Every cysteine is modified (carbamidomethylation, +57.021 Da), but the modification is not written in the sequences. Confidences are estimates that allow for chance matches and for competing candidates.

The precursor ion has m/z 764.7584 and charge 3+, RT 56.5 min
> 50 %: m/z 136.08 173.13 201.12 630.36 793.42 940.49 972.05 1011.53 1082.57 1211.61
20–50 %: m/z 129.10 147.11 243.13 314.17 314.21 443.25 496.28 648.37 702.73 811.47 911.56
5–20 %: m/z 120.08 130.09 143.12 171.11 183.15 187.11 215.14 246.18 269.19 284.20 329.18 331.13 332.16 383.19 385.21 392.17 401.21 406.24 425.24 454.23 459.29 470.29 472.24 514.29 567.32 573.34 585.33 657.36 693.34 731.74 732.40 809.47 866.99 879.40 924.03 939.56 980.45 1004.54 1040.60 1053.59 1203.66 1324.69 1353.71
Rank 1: VSYPIDHIESIVKPISAGPAAK, 90%
Modifications: none; Formula: C105H170N26O31; Precursor error: +0.4 ppm; Intensity explained: 33%; Backbone bonds with an ion: 8 of 21; Neutral mass: 2291.253 Da; Residues whose order the peaks leave open: P4-I5, H7-V12, P14-A21
Peak labels: y1-H2O 129.10, y1-NH3 130.09, Imm-Y 136.08, y1 147.11, b2 187.11, y2-NH3 201.12, int(ISAG) 329.18, b3-H2O 332.16, y9²⁺ 406.24, int(IESI) 443.25, y10²⁺ 470.29, y19³⁺ 648.37, y20³⁺ 702.73, y21³⁺ 731.74, b13-H2O²⁺ 732.40, y16²⁺ 809.47, y9 811.47, y17²⁺ 866.99, y10 939.56, y19²⁺ 972.05, y20²⁺ 1053.59, b12 1353.71

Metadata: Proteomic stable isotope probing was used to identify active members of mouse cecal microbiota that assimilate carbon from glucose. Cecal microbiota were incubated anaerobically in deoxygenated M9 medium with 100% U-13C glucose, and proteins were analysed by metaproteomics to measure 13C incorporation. Conditions of this sample: organism: mouse cecal microbiota; treatment: 100% U-13C glucose labelling; medium: deoxygenated M9 medium with 0.3 g/L sodium thioglycolate; setting: anaerobic incubation. The enzyme used for digestion was trypsin. Fragmentation was carried out by HCD, with Orbitrap Fusion Lumos as the instrument.